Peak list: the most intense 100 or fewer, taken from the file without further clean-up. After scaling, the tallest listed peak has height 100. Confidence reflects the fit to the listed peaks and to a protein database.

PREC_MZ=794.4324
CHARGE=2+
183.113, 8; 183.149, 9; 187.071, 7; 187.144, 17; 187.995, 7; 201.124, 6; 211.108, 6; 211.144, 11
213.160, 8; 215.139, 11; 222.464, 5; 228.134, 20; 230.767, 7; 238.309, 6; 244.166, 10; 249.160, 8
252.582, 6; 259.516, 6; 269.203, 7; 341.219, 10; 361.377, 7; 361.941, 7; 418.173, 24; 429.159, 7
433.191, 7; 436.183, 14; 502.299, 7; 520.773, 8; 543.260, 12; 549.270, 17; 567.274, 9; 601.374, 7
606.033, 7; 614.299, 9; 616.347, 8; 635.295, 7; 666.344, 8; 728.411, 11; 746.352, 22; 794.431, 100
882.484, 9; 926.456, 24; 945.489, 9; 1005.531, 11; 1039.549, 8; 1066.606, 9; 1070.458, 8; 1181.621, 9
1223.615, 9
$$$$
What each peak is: 746.352 y7 | 228.134 b3 | 341.219 b4 | 616.347 b6 | 187.071 y2-17 | 794.431 prec(2+)
Interpretation: GAVLQFILPSMNLAN
Confidence: 90%
Modified residues: none
Precursor error: +0.8 ppm
Organism: Saccharomyces cerevisiae
Measured neutral mass: 1586.850 Da
Residues whose order the peaks leave open: G1-V3, Q5-F6, P9-N15

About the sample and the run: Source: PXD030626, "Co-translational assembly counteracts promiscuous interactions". The biological material was derived from Saccharomyces cerevisiae. Experimental condition: material: affinity pull-down eluate. The enzyme used for digestion was trypsin. The instrument in this experiment was Orbitrap Fusion Lumos. Note that fragments of known charge are reported as if singly charged.